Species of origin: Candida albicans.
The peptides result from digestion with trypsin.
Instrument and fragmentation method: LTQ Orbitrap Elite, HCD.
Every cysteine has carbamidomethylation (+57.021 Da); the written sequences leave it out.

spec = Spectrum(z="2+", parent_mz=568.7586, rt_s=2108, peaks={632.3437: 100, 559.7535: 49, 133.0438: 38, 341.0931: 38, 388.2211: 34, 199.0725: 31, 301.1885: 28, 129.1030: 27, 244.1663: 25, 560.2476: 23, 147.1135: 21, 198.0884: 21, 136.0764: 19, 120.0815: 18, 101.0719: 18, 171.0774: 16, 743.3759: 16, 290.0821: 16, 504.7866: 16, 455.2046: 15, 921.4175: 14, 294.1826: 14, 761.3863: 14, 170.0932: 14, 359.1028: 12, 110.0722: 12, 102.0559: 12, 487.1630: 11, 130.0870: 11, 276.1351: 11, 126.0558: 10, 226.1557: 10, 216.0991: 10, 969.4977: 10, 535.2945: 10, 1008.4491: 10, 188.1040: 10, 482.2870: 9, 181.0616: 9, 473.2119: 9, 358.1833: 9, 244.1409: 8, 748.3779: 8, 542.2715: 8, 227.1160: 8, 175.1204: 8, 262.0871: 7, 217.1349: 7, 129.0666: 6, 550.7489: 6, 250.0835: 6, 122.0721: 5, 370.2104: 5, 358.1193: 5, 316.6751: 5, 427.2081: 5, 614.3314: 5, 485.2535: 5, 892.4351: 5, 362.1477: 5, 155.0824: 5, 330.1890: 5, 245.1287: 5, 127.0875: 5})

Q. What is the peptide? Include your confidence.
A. QSCEPFSGPK (firm, 99%)

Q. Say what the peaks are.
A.
* 147.1135 = y1
* 244.1663 = y2
* 301.1885 = y3
* 388.2211 = y4
* 535.2945 = y5
* 632.3437 = y6
* 316.6751 = y6^2
* 761.3863 = y7
* 921.4175 = y8
* 1008.4491 = y9
* 216.0991 = b2
* 129.1030 = y1-18
* 130.0870 = y1-17
* 226.1557 = y2-18
* 370.2104 = y4-18
* 614.3314 = y6-18
* 743.3759 = y7-18
* 198.0884 = b2-18
* 199.0725 = b2-17
* 358.1193 = b3-18
* 359.1028 = b3-17
* 487.1630 = b4-18
* 101.0719 = a1
* 188.1040 = a2
* 559.7535 = prec-18^2
* 560.2476 = prec-17^2
* 127.0875 = int(GP-28)
* 155.0824 = int(GP)
* 217.1349 = int(PF-28)
* 245.1287 = int(PF)
* 262.0871 = int(CE-28)
* 290.0821 = int(CE)
* 102.0559 = immonium E
* 120.0815 = immonium F
* 133.0438 = immonium C(cam)

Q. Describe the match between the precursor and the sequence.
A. +5.1 ppm, based on a calculated m/z of 568.7557.

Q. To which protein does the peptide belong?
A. Uncharacterized protein (CAALFM_C200400CA, A0A1D8PG37), residues 216 to 225.

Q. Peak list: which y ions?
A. y1, y2, y3, y4, y5, y6, y7, y8 and y9.